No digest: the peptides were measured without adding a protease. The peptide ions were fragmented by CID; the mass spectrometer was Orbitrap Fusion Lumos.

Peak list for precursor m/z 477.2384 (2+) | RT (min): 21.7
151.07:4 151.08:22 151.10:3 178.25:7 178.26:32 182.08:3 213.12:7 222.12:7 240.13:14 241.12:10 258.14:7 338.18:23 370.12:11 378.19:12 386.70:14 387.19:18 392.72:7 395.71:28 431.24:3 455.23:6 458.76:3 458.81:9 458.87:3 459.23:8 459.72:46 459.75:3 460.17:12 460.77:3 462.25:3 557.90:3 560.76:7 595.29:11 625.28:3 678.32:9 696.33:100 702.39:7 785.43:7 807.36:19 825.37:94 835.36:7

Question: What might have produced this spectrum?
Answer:
1. KETQERY - 0.90
2. KEAHETAPA - 0.05

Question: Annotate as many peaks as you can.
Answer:
  696.33 y5
  825.37 y6
  338.18 y2
  807.36 y6-H2O
  240.13 b2-H2O
  386.70 b6++
  378.19 b6-NH3++
  595.29 y4
  241.12 b2-NH3
  678.32 y5-H2O
  258.14 b2
  182.08 y1

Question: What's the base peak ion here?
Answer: m/z 696.33 is y5: the last 5 residues (TQERY), charge 1+.

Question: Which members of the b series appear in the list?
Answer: b2 and b6.

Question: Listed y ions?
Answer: y1, y2, y4, y5 and y6.